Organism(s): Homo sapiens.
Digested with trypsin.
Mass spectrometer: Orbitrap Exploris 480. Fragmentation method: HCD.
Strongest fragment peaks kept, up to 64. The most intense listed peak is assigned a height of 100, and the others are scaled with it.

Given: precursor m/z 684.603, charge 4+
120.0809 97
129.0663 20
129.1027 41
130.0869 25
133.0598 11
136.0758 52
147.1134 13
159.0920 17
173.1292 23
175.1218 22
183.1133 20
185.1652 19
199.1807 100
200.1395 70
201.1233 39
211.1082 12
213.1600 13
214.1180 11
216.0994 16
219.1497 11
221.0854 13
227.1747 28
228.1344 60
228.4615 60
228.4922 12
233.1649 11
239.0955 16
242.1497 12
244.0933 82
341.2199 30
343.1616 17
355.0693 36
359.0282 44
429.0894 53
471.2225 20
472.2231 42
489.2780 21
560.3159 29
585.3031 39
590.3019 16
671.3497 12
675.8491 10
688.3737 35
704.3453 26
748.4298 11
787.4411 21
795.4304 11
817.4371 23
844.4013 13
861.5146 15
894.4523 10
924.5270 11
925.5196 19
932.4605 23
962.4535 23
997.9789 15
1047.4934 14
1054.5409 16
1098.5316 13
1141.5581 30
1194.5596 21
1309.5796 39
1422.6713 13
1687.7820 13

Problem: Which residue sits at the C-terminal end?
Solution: Arginine, i.e. R.

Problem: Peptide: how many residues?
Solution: The peptide has 24 residues.

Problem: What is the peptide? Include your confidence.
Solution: {"IINLSSLAHVAGHIDFDDLNWQTR": 0.99}

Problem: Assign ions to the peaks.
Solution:
a2: 199.1807
imm. F: 120.0809
internal-VAG: 228.1344
y10: 1309.5796
b3: 341.2199
y20++: 1141.5581
b2: 227.1747
y5: 704.3453
y6: 817.4371
y16++: 962.4535
y7: 932.4605
y1: 175.1218
y9: 1194.5596
internal-DLN: 343.1616
imm. W: 159.0920
y4: 590.3019
y17++: 997.9789
y8: 1047.4934
y14: 1687.7820
y14++: 844.4013
y11: 1422.6713

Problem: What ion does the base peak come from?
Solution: m/z 199.1807, ion a2, the first 2 residues (II), charge 1+, minus CO.